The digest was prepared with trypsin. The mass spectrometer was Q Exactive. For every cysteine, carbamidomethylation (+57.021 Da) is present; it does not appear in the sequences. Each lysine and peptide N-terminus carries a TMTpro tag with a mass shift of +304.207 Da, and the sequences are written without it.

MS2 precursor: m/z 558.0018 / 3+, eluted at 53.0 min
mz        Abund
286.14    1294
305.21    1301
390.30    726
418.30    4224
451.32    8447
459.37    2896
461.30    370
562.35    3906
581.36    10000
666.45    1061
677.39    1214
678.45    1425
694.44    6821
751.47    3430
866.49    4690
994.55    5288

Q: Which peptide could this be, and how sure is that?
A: IYIGDQVQK (99%)

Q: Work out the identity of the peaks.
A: b2 = 581.36, y1 = 451.32, b3 = 694.44, b6 = 994.55, b5 = 866.49, b1 = 418.30, y2-NH3 = 562.35, b4 = 751.47, y3 = 678.45, intact tag = 305.21, IGD internal = 286.14, a3 = 666.45, a1 = 390.30

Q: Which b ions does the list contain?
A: b1, b2, b3, b4, b5 and b6.

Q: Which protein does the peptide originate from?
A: Exportin-7 (XPO7, Q9UIA9), residues 560 to 568.

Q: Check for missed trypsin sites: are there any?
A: Count: 0.

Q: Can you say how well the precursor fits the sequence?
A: The m/z should be 558.0024 in theory, so the error is -1.0 ppm.